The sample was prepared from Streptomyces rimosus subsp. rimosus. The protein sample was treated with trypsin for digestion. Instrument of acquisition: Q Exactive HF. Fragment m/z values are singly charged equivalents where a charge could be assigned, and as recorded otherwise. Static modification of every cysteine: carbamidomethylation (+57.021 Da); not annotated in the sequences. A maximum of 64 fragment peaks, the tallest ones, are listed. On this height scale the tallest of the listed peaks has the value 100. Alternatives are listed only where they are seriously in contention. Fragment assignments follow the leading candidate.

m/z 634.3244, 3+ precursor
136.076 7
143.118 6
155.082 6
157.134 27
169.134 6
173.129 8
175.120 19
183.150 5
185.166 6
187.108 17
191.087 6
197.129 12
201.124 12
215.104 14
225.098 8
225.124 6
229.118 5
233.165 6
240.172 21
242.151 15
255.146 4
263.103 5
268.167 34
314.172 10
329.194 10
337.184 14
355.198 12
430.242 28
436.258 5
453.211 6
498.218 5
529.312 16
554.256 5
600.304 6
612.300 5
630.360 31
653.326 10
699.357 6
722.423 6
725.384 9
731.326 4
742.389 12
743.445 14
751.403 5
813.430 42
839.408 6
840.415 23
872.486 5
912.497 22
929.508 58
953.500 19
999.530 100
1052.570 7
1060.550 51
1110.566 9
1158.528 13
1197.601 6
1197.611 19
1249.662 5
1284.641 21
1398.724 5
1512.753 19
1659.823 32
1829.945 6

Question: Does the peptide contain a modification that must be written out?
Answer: None.

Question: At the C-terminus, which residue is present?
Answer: Arginine, symbol R.

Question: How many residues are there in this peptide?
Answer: 18 residues long.

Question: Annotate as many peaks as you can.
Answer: y1 = 175.12, y3 = 329.19, y4 = 430.24, y5 = 529.31, y6 = 630.36, y7 = 743.45, y8 = 872.49, y9 = 929.51, y10 = 1060.55, y11 = 1197.60, y12 = 1284.64, y14 = 1512.75, y15 = 1659.82, b3 = 242.15, b11 = 1158.53, y2-NH3 = 255.15, internal VTGP = 355.20, internal DLSH = 453.21

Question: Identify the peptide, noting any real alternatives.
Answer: AGLFDLSHMGEITVTGPR
Chance of being right: 0.99

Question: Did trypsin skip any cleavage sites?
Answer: It has none.

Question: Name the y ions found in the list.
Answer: y1, y3, y4, y5, y6, y7, y8, y9, y10, y11, y12, y14 and y15.

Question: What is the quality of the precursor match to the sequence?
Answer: m/z (calc) = 634.3244; error = 0.0 ppm.

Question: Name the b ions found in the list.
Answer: b3 and b11.